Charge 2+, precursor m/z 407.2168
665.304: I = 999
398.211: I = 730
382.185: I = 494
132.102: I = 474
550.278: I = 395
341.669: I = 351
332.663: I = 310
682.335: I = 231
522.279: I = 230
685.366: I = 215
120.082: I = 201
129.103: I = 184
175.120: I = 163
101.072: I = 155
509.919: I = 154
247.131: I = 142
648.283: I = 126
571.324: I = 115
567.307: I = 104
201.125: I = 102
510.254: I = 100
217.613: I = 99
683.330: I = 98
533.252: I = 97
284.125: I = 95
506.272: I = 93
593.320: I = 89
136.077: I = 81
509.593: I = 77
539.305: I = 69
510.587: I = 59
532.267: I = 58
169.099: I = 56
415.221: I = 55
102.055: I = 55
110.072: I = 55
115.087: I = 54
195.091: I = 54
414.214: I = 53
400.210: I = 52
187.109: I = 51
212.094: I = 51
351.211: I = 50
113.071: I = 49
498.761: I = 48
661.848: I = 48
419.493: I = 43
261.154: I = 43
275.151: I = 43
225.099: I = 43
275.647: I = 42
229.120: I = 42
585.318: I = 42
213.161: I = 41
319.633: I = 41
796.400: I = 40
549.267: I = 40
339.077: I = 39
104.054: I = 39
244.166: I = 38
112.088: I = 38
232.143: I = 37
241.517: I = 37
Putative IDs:
1. QNRPADL (confidence 98%)
Mods: none
Mass error: +6.1 ppm
Share of listed intensity explained: 62%
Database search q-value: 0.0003
Order not fixed by the main ion series: P4-A5
Matched peaks: 101.072 is a1, 112.088 is immonium R-17, 132.102 is y1, 169.099 is PA internal, 225.099 is b2-18, 229.120 is y2-18, 247.131 is y2, 275.151 is b5-18^2, 284.125 is PAD internal, 332.663 is b6-18^2, 341.669 is b6^2, 382.185 is b3-17, 398.211 is precursor-18^2, 415.221 is y4, 539.305 is a5, 550.278 is b5-17, 567.307 is b5, 571.324 is y5, 665.304 is b6-17, 682.335 is b6, 685.366 is y6

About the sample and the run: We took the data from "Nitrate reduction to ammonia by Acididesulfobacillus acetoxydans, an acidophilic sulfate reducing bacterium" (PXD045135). Taxonomy: Acididesulfobacillus acetoxydans. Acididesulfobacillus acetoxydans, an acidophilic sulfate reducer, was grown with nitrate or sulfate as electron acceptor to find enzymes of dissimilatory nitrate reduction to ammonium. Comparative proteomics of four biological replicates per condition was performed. The sample: strain: DSM 29876; material: cells; medium: anoxic basal medium with glycerol and yeast extract; time: mid-exponential phase; treatment: sulfate as electron acceptor (20 mM sulfate). Digestion of the proteins employed trypsin. Precursors were fragmented using HCD; instrument: Orbitrap Exploris 480.